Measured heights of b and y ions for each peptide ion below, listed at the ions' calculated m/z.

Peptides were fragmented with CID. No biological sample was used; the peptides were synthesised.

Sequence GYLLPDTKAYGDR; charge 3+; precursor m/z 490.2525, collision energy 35
175.119 2 y1
221.092 17 b2
290.146 1 y2
334.176 26 b3
347.167 4 y3
405.709 12 y7^2
444.745 2 b8^2
447.260 23 b4
463.222 3 y8^2
480.263 1 b9^2
510.231 4 y4
511.749 82 y9^2
561.795 6 b10^2
568.291 65 y10^2
581.268 3 y5
624.833 100 y11^2
659.340 2 b6
706.364 1 y12^2

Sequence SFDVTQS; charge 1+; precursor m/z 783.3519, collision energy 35
234.108 3 y2
335.156 22 y3
350.135 19 b3
434.225 5 y4
449.203 31 b4
549.251 13 y5
550.251 52 b5
678.309 100 b6

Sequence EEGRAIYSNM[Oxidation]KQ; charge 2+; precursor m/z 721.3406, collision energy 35
259.092 1 b2
275.171 8 y2
422.207 6 y3
453.719 2 b8^2
472.215 11 b4
485.737 1 y8^2
510.741 2 b9^2
536.250 9 y4
543.252 13 b5
563.787 1 y9^2
584.259 9 b10^2
592.298 92 y10^2
623.282 45 y5
648.306 38 b11^2
656.336 100 b6
786.345 45 y6
819.400 76 b7
899.429 6 y7
906.432 20 b8
970.466 7 y8
1020.474 32 b9
1167.510 52 b10
1183.589 1 y10
1295.605 27 b11

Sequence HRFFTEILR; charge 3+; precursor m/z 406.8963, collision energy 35
147.587 2 b2^2
175.119 12 y1
201.147 2 y3^2
221.121 4 b3^2
288.203 15 y2
294.167 5 b2
294.656 13 b4^2
316.192 3 y5^2
345.180 15 b5^2
401.287 100 y3
409.701 1 b6^2
441.236 3 b3
466.243 8 b7^2
522.785 5 b8^2
530.330 24 y4
541.311 17 y8^2
588.304 7 b4
631.377 10 y5
689.352 2 b5
778.446 1 y6
818.394 3 b6

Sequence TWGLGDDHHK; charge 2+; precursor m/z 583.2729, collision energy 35
284.172 6 y2
288.134 31 b2
345.156 19 b3
411.199 31 y7^2
421.231 19 y3
439.709 31 y8^2
458.240 19 b4
510.220 12 b9^2
515.261 12 b5
532.749 12 y9^2
536.258 12 y4
708.306 38 y6
745.315 12 b7
821.390 12 y7
878.411 100 y8
882.374 12 b8
1019.433 19 b9

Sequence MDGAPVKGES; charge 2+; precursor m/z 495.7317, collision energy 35
247.075 9 b2
292.114 2 y3
304.096 9 b3
308.669 2 y6^2
375.133 34 b4
420.209 4 y4
430.211 3 y9^2
443.210 16 b9^2
472.186 4 b5
519.277 2 y5
571.254 2 b6
616.330 100 y6
687.367 3 y7
699.349 4 b7
744.389 24 y8
756.371 1 b8
859.416 7 y9
885.413 7 b9

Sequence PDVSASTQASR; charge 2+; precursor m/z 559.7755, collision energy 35
175.119 4 y1
213.087 38 b2
262.151 8 y2
312.155 28 b3
333.188 11 y3
399.187 13 b4
453.736 5 y9^2
461.247 12 y4
470.225 20 b5
511.249 6 y10^2
649.326 72 y6
658.304 2 b7
720.363 47 y7
786.363 4 b8
807.396 100 y8
857.400 4 b9
906.464 49 y9
944.432 3 b10
1021.491 11 y10

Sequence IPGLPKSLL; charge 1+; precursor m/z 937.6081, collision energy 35
381.250 4 b4
460.313 2 y4
478.302 1 b5
557.366 100 y5
606.397 16 b6
670.450 8 y6
693.429 13 b7
727.471 25 y7
806.513 76 b8
824.524 30 y8

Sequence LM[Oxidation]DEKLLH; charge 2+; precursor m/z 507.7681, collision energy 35
156.077 41 y1
261.127 24 b2
269.161 11 y2
320.195 2 y5^2
373.691 2 b6^2
376.154 16 b3
377.708 8 y6^2
382.245 10 y3
430.233 3 b7^2
451.226 70 y7^2
633.291 5 b5
639.382 19 y5
746.375 17 b6
754.409 100 y6
859.459 99 b7
901.445 4 y7